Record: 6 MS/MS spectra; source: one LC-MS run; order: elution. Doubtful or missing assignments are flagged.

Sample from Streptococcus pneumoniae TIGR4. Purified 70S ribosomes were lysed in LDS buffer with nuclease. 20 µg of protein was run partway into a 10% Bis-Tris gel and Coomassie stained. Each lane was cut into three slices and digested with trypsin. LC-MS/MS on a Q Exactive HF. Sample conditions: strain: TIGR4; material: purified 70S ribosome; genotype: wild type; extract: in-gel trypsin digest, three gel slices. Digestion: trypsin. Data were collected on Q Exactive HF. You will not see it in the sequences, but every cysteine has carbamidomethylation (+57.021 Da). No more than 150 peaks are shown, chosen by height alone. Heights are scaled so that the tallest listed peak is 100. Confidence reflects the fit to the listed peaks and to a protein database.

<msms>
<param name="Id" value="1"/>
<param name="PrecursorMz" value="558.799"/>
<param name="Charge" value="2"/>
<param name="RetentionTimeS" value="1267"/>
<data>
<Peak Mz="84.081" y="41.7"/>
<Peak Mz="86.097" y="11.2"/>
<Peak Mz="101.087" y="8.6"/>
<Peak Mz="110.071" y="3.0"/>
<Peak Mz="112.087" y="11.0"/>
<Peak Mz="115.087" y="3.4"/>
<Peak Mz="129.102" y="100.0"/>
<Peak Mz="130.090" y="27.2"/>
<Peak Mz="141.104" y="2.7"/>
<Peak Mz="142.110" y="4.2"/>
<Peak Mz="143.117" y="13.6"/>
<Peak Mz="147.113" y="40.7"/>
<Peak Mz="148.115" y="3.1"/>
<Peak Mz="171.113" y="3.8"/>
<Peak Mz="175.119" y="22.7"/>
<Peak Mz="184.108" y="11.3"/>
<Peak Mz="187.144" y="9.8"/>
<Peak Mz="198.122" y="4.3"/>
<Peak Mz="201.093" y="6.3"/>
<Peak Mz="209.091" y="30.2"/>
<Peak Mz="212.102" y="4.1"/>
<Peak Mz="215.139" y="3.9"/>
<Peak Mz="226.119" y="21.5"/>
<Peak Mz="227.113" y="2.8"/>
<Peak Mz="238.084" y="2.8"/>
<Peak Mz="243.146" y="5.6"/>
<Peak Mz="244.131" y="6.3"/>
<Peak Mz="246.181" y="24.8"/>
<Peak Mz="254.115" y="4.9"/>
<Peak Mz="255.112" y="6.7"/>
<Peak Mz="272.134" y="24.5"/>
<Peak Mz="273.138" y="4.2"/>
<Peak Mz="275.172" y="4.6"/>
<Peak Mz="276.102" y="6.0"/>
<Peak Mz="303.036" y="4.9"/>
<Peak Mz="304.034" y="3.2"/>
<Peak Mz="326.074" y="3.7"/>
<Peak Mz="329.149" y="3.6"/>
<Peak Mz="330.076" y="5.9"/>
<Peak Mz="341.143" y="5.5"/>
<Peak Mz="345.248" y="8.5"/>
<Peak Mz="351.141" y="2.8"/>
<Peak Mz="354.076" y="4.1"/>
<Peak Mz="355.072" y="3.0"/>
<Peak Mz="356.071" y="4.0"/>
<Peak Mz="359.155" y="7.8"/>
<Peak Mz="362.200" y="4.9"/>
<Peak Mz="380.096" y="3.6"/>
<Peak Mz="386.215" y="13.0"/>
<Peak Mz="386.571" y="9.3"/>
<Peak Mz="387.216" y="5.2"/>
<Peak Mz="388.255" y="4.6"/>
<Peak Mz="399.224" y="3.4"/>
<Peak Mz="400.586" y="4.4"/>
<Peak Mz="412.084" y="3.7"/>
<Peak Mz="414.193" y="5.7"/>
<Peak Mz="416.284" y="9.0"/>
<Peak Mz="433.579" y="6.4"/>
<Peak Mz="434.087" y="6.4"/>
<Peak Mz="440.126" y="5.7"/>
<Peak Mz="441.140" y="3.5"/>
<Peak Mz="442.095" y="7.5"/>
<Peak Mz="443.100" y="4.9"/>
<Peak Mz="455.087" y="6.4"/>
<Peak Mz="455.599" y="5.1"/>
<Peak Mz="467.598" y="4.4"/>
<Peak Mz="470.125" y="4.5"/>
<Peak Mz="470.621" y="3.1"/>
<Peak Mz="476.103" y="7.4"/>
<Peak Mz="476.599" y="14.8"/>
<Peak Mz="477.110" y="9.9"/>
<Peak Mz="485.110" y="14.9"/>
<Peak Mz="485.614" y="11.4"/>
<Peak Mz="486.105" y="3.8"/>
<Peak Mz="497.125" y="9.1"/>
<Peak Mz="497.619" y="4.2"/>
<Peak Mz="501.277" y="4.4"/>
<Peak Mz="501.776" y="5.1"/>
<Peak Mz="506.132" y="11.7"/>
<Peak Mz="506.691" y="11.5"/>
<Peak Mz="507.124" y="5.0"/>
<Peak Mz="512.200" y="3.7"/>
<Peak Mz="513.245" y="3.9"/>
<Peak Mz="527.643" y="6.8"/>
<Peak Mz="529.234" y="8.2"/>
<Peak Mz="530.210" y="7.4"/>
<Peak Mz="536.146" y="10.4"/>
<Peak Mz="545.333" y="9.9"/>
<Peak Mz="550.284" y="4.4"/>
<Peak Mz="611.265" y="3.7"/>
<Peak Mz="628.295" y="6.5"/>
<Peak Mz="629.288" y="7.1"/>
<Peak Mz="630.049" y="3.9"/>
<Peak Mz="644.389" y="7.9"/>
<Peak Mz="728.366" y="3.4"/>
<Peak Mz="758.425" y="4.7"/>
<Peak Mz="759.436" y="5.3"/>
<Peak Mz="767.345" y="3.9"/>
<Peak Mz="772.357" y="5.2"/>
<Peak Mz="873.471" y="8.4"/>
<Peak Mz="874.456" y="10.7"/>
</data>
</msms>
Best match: NKDN[+0.9840]VEAVVK
Estimated probability: 60%
Runners-up: N[+0.9840]KDNVEAVVK, probability 30%
Peak assignments (first sequence):
Imm-K-NH3: 84.081
y1-H2O: 129.102
y1: 147.113
y1 M+1: 148.115
b2-NH3: 226.119
b2: 243.146
y2: 246.181
b3-NH3: 341.143
y3: 345.248
y4: 416.284
y9++: 501.776
y5: 545.333
parent-NH3++: 550.284
y6: 644.389
y7: 759.436
b7: 772.357
y8: 874.456

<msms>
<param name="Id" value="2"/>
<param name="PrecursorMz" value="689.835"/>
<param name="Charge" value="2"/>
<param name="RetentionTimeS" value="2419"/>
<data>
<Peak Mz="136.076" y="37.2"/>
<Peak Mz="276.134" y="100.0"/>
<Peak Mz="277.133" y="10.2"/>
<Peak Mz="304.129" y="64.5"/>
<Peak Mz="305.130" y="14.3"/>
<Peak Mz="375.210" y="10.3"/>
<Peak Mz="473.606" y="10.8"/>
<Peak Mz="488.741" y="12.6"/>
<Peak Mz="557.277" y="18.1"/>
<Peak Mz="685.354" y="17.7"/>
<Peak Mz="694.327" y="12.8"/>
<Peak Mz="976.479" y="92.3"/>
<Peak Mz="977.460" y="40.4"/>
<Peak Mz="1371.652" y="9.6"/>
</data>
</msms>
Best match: [+26.0157]-NYVPGQHGPNNR
Estimated probability: 35%
Runners-up: nothing close
Peak assignments:
Imm-Y: 136.076
a2: 276.134
b2: 304.129
b2 M+1: 305.130
a3: 375.210
b9++: 488.741
b5: 557.277
y6: 694.327
b9: 976.479

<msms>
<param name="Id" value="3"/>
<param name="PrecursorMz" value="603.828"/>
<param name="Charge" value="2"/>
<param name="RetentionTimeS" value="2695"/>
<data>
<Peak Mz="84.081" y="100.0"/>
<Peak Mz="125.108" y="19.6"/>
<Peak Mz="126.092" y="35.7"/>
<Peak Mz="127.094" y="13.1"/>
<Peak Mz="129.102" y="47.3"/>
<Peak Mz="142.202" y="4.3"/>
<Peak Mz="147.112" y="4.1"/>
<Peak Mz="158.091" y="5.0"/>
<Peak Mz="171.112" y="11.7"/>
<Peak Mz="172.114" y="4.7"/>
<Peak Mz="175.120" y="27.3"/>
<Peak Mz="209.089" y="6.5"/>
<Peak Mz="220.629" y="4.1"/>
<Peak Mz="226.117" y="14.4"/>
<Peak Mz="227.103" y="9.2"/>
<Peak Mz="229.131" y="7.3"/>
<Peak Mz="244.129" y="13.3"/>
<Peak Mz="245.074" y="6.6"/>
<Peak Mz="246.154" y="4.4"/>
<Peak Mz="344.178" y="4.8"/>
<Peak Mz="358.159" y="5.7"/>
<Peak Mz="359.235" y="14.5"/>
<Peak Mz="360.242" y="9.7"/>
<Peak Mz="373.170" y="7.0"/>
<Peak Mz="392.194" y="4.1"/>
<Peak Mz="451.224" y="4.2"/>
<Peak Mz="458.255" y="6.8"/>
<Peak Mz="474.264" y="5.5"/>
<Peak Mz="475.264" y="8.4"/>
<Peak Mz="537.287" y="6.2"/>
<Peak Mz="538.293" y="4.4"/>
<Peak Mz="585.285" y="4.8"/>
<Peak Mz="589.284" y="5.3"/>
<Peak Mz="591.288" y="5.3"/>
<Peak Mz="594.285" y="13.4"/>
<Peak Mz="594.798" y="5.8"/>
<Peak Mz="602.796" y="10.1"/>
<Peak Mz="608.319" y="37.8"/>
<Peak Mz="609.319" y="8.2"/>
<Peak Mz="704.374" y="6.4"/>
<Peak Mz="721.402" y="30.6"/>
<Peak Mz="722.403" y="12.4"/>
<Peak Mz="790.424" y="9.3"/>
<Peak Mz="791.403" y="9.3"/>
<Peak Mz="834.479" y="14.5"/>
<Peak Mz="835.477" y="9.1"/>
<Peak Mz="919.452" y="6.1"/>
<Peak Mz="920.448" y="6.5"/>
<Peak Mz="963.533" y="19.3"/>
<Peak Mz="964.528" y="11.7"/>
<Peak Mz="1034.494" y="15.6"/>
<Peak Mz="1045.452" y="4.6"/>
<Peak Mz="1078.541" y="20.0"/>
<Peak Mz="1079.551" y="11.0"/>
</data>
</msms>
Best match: KN[+0.9840]EIIAQYAR
Estimated probability: 99%
Runners-up: nothing close
Peak assignments:
Imm-K-NH3: 84.081
y1-NH3: 158.091
y1: 175.120
b2-H2O: 226.117
b2-NH3: 227.103
y2-NH3: 229.131
b2: 244.129
y2: 246.154
int(N[+0.9840]EI): 358.159
b3: 373.170
y3-NH3: 392.194
y4: 537.287
y4 M+1: 538.293
y5-NH3: 591.288
y5: 608.319
y5 M+1: 609.319
y6-NH3: 704.374
y6: 721.402
y6 M+1: 722.403
y7: 834.479
y7 M+1: 835.477
y8: 963.533
y8 M+1: 964.528
y9: 1078.541
y9 M+1: 1079.551

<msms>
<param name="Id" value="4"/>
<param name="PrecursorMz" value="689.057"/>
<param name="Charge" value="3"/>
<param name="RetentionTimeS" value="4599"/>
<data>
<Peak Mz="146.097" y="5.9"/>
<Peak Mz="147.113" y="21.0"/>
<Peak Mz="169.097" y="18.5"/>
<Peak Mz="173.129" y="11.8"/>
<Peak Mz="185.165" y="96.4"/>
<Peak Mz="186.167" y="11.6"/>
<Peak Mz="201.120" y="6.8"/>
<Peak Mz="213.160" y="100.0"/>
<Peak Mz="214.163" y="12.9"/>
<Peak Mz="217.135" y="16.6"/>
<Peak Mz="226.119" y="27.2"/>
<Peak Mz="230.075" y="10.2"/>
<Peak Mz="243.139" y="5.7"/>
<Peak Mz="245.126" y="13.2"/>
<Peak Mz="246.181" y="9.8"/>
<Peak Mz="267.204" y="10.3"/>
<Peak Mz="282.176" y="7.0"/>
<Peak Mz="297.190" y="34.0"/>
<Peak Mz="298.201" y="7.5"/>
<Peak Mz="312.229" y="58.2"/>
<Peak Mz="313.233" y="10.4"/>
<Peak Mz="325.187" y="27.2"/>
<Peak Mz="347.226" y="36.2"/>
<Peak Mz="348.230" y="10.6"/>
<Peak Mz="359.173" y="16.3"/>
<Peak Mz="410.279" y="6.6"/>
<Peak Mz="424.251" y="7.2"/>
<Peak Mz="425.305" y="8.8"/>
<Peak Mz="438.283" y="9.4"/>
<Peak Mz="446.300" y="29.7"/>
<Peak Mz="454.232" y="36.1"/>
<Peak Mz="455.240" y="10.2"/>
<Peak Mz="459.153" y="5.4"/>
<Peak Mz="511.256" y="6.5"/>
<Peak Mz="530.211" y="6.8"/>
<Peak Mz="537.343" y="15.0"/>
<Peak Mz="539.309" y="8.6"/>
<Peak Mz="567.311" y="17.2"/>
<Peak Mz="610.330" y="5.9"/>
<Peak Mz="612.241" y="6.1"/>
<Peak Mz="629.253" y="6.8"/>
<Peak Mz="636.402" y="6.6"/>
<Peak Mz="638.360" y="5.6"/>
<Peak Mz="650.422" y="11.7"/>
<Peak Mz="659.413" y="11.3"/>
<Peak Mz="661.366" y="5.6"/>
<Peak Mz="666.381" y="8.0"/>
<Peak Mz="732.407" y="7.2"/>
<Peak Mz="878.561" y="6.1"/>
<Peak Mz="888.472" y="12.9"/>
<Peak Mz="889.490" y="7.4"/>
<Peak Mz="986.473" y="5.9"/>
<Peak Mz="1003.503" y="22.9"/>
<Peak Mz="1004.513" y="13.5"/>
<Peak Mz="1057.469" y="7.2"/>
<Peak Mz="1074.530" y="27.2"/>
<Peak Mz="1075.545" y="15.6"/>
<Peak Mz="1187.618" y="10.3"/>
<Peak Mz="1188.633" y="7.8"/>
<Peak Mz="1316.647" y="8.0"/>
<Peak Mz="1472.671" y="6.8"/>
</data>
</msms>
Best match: VIVLPAGVELAN[+0.9840]NDNVVTVK
Estimated probability: 95%
Runners-up: nothing close
Peak assignments:
y1: 147.113
int(PA): 169.097
a2: 185.165
a2 M+1: 186.167
b2: 213.160
b2 M+1: 214.163
int(PAG): 226.119
int(N[+0.9840]N): 230.075
y2: 246.181
b3: 312.229
b3 M+1: 313.233
int(PAGV): 325.187
y3: 347.226
y3 M+1: 348.230
b4: 425.305
y4: 446.300
int(PAGVEL): 567.311
b7: 650.422
y6: 659.413
y8: 888.472
y9-NH3: 986.473
y9: 1003.503
y9 M+1: 1004.513
y10: 1074.530
y11: 1187.618
y12: 1316.647

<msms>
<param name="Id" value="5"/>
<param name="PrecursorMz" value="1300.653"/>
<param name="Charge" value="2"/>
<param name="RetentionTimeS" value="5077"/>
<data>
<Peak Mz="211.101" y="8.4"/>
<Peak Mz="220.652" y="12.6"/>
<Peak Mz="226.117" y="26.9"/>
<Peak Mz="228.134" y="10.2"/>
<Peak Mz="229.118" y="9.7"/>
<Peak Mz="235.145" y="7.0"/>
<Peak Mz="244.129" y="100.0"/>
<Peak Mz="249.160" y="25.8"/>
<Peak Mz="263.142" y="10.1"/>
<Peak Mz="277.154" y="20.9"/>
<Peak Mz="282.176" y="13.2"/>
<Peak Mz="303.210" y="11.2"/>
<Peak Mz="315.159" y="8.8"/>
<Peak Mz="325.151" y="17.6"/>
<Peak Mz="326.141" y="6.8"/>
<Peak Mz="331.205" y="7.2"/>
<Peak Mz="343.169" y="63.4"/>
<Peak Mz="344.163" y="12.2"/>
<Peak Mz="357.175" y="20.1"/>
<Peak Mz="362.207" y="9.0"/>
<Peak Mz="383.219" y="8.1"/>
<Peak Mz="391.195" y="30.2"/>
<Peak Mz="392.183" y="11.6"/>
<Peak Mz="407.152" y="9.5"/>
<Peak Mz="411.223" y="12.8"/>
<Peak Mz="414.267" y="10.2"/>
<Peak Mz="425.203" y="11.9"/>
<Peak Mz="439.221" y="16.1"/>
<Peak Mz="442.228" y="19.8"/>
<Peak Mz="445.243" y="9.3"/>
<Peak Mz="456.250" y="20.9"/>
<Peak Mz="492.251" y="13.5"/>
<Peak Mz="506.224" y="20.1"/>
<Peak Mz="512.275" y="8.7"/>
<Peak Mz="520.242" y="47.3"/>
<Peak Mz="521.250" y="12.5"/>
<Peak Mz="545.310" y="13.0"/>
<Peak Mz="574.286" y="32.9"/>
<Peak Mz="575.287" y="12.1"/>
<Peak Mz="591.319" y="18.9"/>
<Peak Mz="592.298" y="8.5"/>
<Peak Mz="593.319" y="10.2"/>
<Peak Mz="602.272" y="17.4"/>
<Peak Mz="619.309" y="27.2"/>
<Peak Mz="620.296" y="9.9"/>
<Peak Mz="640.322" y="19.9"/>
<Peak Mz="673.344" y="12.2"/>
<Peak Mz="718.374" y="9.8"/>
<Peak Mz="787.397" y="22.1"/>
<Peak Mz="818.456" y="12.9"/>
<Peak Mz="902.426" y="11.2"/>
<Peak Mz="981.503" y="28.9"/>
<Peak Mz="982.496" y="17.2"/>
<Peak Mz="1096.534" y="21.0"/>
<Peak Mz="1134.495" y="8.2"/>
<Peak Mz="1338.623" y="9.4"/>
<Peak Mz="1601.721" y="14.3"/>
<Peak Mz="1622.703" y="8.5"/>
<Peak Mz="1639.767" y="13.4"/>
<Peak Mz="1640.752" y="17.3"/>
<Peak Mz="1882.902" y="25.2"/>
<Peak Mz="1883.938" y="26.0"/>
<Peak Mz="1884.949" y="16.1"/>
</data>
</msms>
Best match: YLNEVVPALTEQFN[+0.9840]YSSVMAVPK
Estimated probability: 98%
Runners-up: nothing close
Peak assignments:
a2: 249.160
b2: 277.154
int(LNE): 357.175
b3: 391.195
y4: 414.267
int(NEVV): 442.228
int(TEQF): 506.224
b4: 520.242
b4 M+1: 521.250
y5: 545.310
b5-NH3: 602.272
b5: 619.309
b6: 718.374
y8: 818.456
y9: 981.503
y10: 1096.534
y14: 1601.721
y17: 1882.902

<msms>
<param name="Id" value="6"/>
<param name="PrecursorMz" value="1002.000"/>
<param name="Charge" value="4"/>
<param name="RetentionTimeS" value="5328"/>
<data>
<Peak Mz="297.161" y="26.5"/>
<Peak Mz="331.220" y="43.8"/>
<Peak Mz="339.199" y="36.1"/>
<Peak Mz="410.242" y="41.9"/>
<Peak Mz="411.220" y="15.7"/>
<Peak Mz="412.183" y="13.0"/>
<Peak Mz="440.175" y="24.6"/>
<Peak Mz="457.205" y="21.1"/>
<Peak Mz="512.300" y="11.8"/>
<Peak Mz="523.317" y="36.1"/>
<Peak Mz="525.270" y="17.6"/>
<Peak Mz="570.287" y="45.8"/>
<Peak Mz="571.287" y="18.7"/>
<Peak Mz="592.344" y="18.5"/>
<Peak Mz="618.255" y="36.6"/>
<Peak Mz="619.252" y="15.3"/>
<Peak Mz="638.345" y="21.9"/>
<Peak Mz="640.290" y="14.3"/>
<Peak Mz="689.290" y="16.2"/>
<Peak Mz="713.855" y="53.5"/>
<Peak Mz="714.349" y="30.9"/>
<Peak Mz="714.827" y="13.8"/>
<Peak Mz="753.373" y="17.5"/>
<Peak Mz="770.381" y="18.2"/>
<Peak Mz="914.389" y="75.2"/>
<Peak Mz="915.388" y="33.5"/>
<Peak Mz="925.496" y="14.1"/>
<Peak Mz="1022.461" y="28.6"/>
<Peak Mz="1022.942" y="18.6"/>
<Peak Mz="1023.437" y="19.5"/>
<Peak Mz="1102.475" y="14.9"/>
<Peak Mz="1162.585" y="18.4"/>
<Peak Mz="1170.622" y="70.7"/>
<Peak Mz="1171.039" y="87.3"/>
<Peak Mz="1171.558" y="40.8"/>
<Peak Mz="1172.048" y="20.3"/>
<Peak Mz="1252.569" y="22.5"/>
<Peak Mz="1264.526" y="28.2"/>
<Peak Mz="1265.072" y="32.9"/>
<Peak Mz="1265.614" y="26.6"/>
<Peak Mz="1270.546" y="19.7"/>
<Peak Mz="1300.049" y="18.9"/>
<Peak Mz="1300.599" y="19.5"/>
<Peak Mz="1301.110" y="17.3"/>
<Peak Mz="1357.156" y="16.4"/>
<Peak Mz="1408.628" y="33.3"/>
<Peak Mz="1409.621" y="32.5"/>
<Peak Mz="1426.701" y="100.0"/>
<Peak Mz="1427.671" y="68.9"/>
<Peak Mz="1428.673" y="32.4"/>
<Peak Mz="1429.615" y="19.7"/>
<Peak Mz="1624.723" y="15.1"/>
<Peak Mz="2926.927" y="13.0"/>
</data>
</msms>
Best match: DLNNLSLPQLALLAGMPQ[+0.9840]APNQYDPYSHPEAAQDRR
Estimated probability: 40%
Runners-up: DLNNLSLPQLALLAGMPQAPN[+0.9840]QYDPYSHPEAAQDRR, probability 10%; DLNNLSLPQLALLAGMPQAPNQYDPYSHPEAAQDRR at M+1, probability 5%
Peak assignments (first sequence):
y2: 331.220
int(PQLA): 410.242
int(Q[+0.9840]APN): 412.183
b4-NH3: 440.175
b4: 457.205
b5: 570.287
b5 M+1: 571.287
int(PNQYD): 618.255
b6-NH3: 640.290
y12++: 713.855
b7-NH3: 753.373
y17++: 1022.461
y20++: 1171.039
y22++: 1265.072
y23++: 1300.599
y23++ M+1: 1301.110
y24++: 1357.156
y12: 1426.701